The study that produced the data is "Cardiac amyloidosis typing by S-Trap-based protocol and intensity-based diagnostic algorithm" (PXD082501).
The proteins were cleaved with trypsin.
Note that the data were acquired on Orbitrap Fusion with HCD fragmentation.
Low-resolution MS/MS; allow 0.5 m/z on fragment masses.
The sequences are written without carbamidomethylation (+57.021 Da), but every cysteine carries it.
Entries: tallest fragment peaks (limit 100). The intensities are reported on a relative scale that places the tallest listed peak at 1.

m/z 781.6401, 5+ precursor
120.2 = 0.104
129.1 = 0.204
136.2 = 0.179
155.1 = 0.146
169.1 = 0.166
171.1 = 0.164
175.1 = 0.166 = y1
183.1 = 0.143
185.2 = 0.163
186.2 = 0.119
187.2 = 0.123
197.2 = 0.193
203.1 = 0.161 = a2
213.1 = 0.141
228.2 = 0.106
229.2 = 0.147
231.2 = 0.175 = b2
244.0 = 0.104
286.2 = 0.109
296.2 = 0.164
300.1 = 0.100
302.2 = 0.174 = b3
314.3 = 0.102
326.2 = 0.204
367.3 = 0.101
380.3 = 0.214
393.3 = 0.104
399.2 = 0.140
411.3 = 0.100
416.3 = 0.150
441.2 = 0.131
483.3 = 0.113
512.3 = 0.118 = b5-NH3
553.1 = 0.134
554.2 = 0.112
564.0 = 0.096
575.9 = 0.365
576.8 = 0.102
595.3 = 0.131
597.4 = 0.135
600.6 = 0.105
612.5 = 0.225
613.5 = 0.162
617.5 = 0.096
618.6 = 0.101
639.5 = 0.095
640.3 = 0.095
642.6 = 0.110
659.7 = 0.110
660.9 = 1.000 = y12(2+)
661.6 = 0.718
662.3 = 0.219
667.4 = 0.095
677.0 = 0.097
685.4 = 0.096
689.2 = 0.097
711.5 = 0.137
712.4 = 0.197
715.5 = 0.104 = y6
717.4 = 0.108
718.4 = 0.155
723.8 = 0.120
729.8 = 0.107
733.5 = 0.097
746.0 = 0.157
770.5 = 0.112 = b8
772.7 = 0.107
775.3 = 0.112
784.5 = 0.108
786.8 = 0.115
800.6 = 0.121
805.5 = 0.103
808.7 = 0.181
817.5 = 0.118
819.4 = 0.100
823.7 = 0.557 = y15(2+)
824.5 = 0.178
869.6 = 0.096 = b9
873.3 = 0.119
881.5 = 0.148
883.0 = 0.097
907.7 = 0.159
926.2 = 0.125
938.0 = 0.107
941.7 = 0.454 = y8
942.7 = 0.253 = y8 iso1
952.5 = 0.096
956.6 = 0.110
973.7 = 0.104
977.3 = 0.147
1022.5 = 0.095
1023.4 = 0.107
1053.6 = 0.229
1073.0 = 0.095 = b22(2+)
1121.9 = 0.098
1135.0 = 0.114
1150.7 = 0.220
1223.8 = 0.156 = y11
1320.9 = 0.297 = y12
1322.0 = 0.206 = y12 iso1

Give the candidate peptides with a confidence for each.
- VMAINLAGVGKPSLPSEPVVALDPIDPPGKPEVINITR (98%)

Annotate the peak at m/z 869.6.
The peak at m/z 869.6 belongs to b9, i.e. the first 9 residues (VMAINLAGV), charge 1+.

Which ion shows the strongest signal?
The peak at m/z 660.9 is assigned to y12(2+), which represents the last 12 residues (PPGKPEVINITR), charge 2+.

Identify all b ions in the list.
b2, b3, b8, b9 and b22.